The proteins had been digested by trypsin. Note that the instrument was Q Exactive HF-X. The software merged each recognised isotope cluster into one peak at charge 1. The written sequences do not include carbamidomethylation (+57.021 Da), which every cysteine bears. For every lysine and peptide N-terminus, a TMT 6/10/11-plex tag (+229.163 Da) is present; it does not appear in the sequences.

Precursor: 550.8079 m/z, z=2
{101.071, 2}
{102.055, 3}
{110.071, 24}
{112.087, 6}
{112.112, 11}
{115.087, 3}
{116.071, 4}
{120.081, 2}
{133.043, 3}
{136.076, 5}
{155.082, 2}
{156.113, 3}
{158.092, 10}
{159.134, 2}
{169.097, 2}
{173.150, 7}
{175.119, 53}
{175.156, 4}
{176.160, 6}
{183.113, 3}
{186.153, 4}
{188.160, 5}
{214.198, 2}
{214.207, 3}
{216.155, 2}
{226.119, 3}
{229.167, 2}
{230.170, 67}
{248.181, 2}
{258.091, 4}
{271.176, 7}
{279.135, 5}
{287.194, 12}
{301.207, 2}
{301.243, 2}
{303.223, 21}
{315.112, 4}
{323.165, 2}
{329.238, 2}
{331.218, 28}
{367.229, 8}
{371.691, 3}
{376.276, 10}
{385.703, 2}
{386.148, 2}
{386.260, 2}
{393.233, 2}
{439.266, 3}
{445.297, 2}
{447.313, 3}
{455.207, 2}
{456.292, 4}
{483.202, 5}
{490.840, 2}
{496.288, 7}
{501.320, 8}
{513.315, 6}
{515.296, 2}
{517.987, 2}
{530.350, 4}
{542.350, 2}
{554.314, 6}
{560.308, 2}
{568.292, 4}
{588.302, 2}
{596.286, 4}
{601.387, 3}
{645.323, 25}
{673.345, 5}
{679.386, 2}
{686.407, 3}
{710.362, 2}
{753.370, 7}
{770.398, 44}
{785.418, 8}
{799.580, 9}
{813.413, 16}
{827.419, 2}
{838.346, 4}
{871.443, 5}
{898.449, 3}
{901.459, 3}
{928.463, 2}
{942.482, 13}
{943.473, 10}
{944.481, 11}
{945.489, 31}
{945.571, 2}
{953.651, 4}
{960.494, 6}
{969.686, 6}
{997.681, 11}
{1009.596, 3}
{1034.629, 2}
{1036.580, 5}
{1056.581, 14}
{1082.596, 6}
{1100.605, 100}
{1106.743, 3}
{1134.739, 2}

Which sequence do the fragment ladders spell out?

Neutral mass 1099.601 Da (precursor m/z 550.8079, 2+).

y series | from C-terminus | start H2O + H+ (19.018):
y1 175.119: +156.101 = R
y ion 456.292: +281.173 = a gap, not read here
y ion 513.315: +57.023 = G
y ion 673.345: +160.030 = C(+57.02)
y ion 770.398: +97.053 = P
MH+ - last y ion: 330.21 = T with the terminal +229.16

Series: b; read from: N-terminus; start: a proton (1.007):
b1 331.218: +330.211 = T with the terminal +229.16
b3 588.302: +257.084 = a gap that may be C(+57.02) + P, or E + Q (this step gives no order)
b4 645.323: +57.021 = G
b6 813.413: +168.090 = a gap that may be A + P (this step gives no order)
Last b ion to whole peptide (MH+, less water): 269.18 = a gap that may be L/I + R (this step gives no order)

From b 813.413, y 175.119 and the neutral mass: 113.08 = L/I

From these steps alone: TPCG[168.090 Da]LR. I and L are not distinguished.

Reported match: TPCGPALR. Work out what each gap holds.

Gap 168.090 -> PA (168.090)
Whole peptide: calculated 1099.601 Da, measured 1099.601.

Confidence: firm, 98%
Peak labels: [(112.09, "imm. R-NH3"), (133.04, "imm. C(cam)"), (158.09, "y1-NH3"), (175.12, "y1"), (226.12, "int. GPA"), (230.17, "tag ion"), (271.18, "y2-NH3"), (303.22, "a1"), (315.11, "int. PCG"), (331.22, "b1"), (385.70, "y7++"), (386.15, "int. CGPA"), (439.27, "y4-NH3"), (456.29, "y4"), (483.20, "int. PCGPA"), (496.29, "y5-NH3"), (513.32, "y5"), (560.31, "a3"), (588.30, "b3"), (596.29, "int. PCGPAL"), (645.32, "b4"), (673.35, "y6"), (753.37, "y7-NH3"), (770.40, "y7"), (785.42, "a6"), (813.41, "b6"), (1100.61, "parent")]